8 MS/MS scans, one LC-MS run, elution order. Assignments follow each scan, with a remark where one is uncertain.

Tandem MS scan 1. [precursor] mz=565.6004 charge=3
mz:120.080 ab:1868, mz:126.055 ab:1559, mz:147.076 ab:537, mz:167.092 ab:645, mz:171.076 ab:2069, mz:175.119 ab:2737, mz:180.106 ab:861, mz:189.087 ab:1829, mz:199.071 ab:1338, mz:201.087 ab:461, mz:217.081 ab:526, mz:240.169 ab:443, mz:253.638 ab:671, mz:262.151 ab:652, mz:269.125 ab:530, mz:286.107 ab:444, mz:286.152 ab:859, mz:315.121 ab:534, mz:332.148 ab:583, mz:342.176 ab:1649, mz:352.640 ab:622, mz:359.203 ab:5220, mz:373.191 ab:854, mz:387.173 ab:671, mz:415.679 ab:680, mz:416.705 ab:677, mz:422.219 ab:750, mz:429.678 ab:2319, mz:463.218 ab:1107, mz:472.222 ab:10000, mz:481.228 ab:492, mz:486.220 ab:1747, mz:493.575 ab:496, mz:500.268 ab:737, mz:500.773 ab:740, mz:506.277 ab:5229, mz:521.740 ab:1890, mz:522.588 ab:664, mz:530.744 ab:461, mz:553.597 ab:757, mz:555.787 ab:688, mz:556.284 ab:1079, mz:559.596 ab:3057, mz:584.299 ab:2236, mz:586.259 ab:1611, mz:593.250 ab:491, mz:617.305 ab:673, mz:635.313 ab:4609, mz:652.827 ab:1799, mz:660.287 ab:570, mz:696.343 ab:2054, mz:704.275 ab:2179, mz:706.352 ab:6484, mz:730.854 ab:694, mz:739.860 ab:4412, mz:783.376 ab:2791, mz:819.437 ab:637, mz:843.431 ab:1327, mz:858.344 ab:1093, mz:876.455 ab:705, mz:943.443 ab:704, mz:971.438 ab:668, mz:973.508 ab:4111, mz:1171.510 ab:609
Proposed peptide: ESSSHH[Carbamidomethyl]PGIAEFPSR
Confidence in the match: low
Next best: ESSSH[Carbamidomethyl]HPGIAEFPSR - very low
Ion assignments (top candidate):
120.080  Imm-F
175.119  y1
180.106  y3^2
189.087  a2
199.071  b2-18
201.087  internal-AE
217.081  b2
253.638  y4^2
262.151  y2
332.148  internal-HH[Carbamidomethyl]
342.176  y3-17
352.640  b6-18^2
359.203  y3
429.678  b8-18^2
486.220  b9-18^2
493.575  y13^3
506.277  y4
521.740  b10-18^2
522.588  y14^3
530.744  b10^2
559.596  precursor-18^3
584.299  y10^2
586.259  b11-18^2
617.305  y5-18
635.313  y5
652.827  y11^2
696.343  y12^2
704.275  b6-18
706.352  y6
730.854  y13-18^2
739.860  y13^2
783.376  y14^2
819.437  y7
858.344  b8-18
876.455  y8
971.438  b9-18
973.508  y9
1171.510  b11-18

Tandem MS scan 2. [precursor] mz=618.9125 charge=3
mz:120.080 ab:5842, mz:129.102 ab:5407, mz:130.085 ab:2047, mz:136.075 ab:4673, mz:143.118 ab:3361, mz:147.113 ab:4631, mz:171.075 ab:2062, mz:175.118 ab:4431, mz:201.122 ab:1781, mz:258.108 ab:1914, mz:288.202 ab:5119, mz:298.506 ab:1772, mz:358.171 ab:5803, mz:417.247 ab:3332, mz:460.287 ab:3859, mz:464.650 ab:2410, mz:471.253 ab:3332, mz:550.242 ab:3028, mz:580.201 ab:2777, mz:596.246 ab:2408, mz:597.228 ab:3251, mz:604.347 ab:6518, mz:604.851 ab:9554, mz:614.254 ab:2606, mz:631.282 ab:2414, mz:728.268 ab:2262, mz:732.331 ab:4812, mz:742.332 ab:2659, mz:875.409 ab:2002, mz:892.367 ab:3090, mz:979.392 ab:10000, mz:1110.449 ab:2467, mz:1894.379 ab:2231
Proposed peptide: QGENGQMMSC[Carbamidomethyl]TC[Carbamidomethyl]LGN[Ammonia-loss]GK
Confidence in the match: moderate
Ion assignments:
129.102  y1-18
130.085  y1-17
147.113  y1
171.075  y4-17^2
358.171  y4
471.253  y5
596.246  b6-18
597.228  b6-17
614.254  b6
631.282  y6
728.268  b7-17
732.331  y7
892.367  y8
979.392  y9
1110.449  y10

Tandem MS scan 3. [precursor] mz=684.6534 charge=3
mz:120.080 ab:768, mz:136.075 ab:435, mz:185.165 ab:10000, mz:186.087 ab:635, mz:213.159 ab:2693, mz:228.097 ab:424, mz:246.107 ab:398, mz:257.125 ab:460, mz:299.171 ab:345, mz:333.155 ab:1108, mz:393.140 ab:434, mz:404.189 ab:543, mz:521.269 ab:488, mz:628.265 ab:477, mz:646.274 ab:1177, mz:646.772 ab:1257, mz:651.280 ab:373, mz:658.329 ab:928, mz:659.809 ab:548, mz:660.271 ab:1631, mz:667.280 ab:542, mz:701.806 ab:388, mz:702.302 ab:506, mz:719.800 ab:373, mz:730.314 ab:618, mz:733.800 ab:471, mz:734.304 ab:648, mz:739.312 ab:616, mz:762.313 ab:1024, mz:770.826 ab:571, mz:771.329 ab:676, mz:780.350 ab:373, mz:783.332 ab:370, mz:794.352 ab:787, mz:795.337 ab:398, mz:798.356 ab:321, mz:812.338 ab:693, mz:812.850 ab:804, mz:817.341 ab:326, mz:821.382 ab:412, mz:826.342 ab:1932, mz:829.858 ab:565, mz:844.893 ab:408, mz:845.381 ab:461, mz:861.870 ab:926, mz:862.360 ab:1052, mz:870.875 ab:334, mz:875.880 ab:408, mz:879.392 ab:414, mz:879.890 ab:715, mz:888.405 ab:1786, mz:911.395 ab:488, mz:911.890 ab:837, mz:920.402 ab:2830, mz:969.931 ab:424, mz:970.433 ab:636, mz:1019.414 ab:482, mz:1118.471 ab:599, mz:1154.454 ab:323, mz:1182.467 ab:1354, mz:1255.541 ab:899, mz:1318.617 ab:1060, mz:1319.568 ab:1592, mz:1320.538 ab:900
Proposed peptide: IVSSAM[Oxidation]EPDREYHFGQAV
Confidence in the match: high
Explained intensity: 49%
Residues the ladder does not order: S3-E7, P8-E11, F14-V18
Ion assignments:
120.080  Imm-F
136.075  Imm-Y
185.165  a2
213.159  b2
228.097  internal-SSA-18
246.107  internal-SSA
257.125  internal-GQA
299.171  y3-18
333.155  internal-FGQ
393.140  internal-SSAM[Oxidation]
404.189  internal-FGQA
521.269  y5
658.329  y6
659.809  y11^2
821.382  y7
888.405  y16-64^2
911.395  y16-18^2
911.890  y16-17^2
920.402  y16^2
969.931  y17^2
970.433  y17^2 isotope
1318.617  y11

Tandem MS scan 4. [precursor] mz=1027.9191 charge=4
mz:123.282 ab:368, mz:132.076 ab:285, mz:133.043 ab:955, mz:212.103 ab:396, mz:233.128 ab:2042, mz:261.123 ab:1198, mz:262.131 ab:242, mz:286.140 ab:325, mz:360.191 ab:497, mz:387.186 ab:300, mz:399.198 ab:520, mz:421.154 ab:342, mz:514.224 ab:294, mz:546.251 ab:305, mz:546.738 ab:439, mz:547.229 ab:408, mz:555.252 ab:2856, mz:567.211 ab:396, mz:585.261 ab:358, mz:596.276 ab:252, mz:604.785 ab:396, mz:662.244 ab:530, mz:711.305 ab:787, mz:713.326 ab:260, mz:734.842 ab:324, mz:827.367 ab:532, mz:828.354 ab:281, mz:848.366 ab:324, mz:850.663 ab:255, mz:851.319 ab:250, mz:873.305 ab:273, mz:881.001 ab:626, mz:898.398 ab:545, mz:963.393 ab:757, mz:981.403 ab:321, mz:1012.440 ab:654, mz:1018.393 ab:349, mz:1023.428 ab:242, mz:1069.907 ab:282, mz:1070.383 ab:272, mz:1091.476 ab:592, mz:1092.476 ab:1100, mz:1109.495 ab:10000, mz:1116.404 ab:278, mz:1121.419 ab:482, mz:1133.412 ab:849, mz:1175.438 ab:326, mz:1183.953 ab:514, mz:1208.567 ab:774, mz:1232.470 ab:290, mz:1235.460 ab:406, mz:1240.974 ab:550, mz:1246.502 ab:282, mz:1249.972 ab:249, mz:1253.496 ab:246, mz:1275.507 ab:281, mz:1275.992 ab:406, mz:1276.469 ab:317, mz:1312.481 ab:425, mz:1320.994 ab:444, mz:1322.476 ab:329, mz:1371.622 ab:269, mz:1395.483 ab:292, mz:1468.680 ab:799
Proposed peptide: IGDTC[Carbamidomethyl]DNNQDIDEDGHQN[Ammonia-loss]NLDNC[Carbamidomethyl]PYVPNANQADHDK
Confidence in the match: very low
Next best: IGDTC[Carbamidomethyl]DNNQDIDEDGHQNN[Ammonia-loss]LDNC[Carbamidomethyl]PYVPNANQADHDK - very low; IGDTC[Carbamidomethyl]DNNQDIDEDGHQ[Ammonia-loss]NNLDNC[Carbamidomethyl]PYVPNANQADHDK - very low; IGDTC[Carbamidomethyl]DNNQDIDEDGHQNNLDN[Ammonia-loss]C[Carbamidomethyl]PYVPNANQADHDK - very low
Ion assignments (top candidate):
133.043  Imm-C(cam)
212.103  internal-PN
233.128  internal-PY-28
261.123  internal-PY
286.140  b3
360.191  internal-PYV
387.186  b4
399.198  y3
421.154  internal-C[Carbamidomethyl]PY
514.224  y4
546.251  y10-18^2
546.738  y10-17^2
555.252  y10^2
585.261  y5
596.276  y11-17^2
604.785  y11^2
662.244  b6
713.326  y6
734.842  y13^2
827.367  y7
873.305  b8-17
898.398  y8
1012.440  y9
1018.393  b9
1023.428  precursor-18^4
1069.907  b19^2
1091.476  y19^2
1092.476  y10-17
1109.495  y10
1116.404  b10-17
1133.412  b10
1175.438  b21-17^2
1183.953  b21^2
1208.567  y11
1232.470  b22-17^2
1240.974  b22^2
1246.502  b11
1312.481  b23-17^2
1320.994  b23^2
1371.622  y12
1468.680  y13

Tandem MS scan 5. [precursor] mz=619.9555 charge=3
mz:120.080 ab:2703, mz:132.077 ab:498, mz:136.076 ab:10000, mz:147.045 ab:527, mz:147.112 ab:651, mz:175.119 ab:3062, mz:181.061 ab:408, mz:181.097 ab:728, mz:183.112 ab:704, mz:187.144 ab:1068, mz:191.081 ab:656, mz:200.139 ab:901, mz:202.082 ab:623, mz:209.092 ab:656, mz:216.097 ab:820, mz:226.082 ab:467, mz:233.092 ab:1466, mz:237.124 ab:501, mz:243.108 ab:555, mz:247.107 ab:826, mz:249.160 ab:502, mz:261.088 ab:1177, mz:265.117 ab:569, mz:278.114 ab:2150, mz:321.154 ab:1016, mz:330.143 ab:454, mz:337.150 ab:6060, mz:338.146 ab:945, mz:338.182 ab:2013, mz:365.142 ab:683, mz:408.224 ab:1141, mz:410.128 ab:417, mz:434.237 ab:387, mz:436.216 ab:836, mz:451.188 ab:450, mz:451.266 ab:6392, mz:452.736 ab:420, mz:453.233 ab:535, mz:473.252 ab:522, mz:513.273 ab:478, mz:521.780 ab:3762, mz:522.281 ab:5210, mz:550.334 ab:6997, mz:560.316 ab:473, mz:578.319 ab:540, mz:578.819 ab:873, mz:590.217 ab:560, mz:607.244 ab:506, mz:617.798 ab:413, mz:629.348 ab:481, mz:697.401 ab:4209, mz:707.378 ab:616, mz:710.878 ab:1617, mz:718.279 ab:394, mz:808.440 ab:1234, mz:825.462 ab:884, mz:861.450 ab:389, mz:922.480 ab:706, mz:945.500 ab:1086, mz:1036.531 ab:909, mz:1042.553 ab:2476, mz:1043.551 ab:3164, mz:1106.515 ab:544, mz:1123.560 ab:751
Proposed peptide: YNSQNQSNN[Ammonia-loss]QFVLYR
Confidence in the match: low
Next best: YNSQNQSN[Ammonia-loss]NQFVLYR - very low
Ion assignments (top candidate):
120.080  Imm-F
136.076  Imm-Y
175.119  y1
202.082  internal-NS
216.097  internal-SQ
226.082  internal-N[Ammonia-loss]Q
243.108  internal-QN
261.088  b2-17
278.114  b2
321.154  y2-17
330.143  internal-NSQ
337.150  a3
338.182  y2
365.142  b3
434.237  y3-17
451.266  y3
453.233  y7-17^2
550.334  y4
590.217  b5-17
607.244  b5
617.798  y10-17^2
697.401  y5
718.279  b6-17
808.440  y6-17
825.462  y6
922.480  y7
1036.531  y8
1106.515  y9-17
1123.560  y9

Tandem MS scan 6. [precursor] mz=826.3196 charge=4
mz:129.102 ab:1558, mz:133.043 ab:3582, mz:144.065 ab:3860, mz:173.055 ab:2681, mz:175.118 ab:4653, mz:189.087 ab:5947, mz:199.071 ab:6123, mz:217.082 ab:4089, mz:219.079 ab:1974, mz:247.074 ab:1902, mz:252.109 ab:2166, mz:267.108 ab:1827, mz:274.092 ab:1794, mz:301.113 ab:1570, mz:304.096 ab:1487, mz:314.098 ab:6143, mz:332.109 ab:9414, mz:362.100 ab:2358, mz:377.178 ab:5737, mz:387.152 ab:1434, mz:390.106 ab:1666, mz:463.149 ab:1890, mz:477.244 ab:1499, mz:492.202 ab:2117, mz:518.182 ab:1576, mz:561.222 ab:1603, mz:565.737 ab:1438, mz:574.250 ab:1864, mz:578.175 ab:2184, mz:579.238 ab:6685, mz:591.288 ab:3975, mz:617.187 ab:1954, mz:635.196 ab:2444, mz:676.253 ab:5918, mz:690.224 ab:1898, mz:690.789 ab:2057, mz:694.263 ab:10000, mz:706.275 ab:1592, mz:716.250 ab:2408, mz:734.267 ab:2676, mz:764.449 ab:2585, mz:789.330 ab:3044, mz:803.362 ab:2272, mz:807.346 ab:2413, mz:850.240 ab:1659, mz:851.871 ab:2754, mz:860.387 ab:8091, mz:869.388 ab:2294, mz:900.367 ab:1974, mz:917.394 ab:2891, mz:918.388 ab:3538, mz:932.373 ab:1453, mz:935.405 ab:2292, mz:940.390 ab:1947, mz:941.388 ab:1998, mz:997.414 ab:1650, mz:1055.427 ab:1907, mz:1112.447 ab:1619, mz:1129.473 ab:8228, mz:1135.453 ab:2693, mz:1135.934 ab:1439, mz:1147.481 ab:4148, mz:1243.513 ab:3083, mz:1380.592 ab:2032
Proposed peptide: no peptide assigned

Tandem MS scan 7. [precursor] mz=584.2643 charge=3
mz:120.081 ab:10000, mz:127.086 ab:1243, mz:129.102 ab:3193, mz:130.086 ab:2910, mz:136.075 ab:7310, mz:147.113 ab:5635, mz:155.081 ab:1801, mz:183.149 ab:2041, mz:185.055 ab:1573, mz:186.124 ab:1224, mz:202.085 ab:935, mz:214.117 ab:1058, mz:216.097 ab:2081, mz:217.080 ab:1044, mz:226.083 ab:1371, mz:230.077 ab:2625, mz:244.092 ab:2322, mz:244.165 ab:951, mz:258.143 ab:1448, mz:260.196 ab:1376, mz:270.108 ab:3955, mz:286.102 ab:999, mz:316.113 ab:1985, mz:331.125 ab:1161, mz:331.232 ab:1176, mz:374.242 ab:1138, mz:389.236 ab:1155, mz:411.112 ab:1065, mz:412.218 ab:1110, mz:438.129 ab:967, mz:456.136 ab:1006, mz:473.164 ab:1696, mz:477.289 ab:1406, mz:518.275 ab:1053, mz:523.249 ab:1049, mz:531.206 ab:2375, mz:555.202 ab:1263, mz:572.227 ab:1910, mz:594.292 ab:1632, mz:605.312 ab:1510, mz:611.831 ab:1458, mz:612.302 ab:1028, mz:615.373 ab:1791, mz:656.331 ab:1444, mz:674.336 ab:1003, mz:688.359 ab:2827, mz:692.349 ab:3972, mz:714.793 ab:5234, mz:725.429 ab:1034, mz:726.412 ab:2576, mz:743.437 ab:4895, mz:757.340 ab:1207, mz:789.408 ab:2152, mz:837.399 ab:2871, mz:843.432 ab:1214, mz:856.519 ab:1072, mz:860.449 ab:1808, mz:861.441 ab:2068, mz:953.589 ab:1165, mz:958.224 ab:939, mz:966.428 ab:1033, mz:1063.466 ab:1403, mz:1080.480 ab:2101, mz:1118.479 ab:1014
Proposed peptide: DNENVVNEYS[Dehydrated]SELEK
Confidence in the match: low
Next best: DNENVVNE[Dehydrated]YSSELEK - very low
Ion assignments (top candidate):
129.102  y1-18
130.086  y1-17
136.075  Imm-Y
147.113  y1
202.085  a2
230.077  b2
258.143  y2-18
286.102  internal-S[Dehydrated]SE
331.125  a3
389.236  y3
456.136  b4-17
473.164  b4
518.275  y4
555.202  b5-17
572.227  b5
605.312  y5
656.331  y6-18
674.336  y6
837.399  y7
966.428  y8
1063.466  y9-17
1080.480  y9

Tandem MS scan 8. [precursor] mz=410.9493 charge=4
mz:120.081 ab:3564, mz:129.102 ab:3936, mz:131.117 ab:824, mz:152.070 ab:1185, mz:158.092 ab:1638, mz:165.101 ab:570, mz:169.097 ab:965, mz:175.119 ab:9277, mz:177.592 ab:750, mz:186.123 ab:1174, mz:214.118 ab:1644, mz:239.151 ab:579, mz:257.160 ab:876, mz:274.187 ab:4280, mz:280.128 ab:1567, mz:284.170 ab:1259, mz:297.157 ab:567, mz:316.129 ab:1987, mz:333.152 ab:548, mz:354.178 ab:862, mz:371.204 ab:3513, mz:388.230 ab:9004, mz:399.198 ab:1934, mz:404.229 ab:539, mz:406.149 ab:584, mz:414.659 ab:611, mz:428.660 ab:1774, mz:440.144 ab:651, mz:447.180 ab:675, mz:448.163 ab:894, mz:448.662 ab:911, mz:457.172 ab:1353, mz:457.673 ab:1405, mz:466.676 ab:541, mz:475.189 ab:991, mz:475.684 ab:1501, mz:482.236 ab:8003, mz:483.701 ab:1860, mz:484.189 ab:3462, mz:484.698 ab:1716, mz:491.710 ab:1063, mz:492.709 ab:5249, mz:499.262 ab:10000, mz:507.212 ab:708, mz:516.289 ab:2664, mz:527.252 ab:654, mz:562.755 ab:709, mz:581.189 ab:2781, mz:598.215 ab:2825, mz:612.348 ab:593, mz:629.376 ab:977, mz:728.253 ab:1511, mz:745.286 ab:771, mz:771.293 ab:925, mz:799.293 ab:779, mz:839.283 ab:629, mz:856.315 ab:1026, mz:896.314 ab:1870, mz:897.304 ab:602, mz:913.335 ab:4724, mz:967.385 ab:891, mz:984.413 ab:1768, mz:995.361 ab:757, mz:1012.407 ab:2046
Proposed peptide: GGVNDNFQGVLQNVR + an aluminium ion in place of three protons (+23.958 Da) (site open)
Confidence in the match: high
Ion assignments:
120.081  Imm-F
158.092  y1-17
175.119  y1
186.123  a3
214.118  b3
257.160  y2-17
274.187  y2
371.204  y3-17
388.230  y3
499.262  y4-17
516.289  y4
581.189  b6
612.348  y5-17
629.376  y5
728.253  b7
839.283  b8-17
856.315  b8
896.314  b9-17
913.335  b9
984.413  a10
1012.407  b10

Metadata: Sample: Homo sapiens. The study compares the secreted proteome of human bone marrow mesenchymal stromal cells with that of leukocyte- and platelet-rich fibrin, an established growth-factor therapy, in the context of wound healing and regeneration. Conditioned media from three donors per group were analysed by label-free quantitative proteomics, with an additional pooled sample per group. Sample conditions: material: L-PRF conditioned medium; extract: conditioned medium, 3 kDa ultrafiltration. The digest was prepared with trypsin. Peptides were fragmented with HCD and the spectra were recorded on LTQ Orbitrap Elite.